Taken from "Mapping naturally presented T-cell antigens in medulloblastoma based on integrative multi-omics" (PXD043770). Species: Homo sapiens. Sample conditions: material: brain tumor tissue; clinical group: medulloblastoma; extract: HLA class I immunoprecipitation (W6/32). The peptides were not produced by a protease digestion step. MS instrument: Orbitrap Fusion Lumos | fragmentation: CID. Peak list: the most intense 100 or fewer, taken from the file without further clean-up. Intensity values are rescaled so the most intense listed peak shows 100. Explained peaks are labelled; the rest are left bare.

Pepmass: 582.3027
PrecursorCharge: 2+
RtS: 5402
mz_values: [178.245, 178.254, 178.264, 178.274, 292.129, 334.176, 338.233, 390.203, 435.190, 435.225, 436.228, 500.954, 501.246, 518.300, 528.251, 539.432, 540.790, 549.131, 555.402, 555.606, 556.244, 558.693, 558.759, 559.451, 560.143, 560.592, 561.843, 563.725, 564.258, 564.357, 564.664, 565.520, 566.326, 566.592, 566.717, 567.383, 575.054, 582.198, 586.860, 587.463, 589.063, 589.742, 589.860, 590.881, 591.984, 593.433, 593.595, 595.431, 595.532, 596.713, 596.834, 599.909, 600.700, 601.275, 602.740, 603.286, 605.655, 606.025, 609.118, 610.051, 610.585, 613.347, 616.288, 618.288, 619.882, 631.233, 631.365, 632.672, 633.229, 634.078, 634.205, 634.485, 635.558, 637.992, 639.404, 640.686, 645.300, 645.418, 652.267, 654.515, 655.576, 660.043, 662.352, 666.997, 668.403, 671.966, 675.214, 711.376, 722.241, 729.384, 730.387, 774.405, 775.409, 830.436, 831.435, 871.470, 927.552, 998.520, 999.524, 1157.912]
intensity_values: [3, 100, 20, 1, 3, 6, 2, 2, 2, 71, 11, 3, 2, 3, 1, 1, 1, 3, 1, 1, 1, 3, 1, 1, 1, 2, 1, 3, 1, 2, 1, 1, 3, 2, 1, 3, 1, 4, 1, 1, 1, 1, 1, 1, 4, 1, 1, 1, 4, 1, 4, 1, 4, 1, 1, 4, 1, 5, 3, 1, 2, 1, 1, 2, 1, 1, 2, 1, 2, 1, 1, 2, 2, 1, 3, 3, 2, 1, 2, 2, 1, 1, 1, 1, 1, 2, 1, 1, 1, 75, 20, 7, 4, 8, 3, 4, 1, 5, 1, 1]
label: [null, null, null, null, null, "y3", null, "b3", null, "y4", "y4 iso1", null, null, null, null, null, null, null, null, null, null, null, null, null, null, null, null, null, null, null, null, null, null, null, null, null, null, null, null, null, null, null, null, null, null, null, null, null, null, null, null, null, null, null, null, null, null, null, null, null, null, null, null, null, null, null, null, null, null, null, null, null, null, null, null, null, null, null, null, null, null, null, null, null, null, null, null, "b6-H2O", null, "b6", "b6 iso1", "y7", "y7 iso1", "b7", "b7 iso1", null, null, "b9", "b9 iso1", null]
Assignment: EIFPLETPAF (prob. 99%)
Mods: none
Molecular formula: C57H82N10O16
Theoretical neutral mass: 1162.5910 Da
Mass error: -0.2 ppm
Explained intensity: 44%
Precursor neutral mass: 1162.591 Da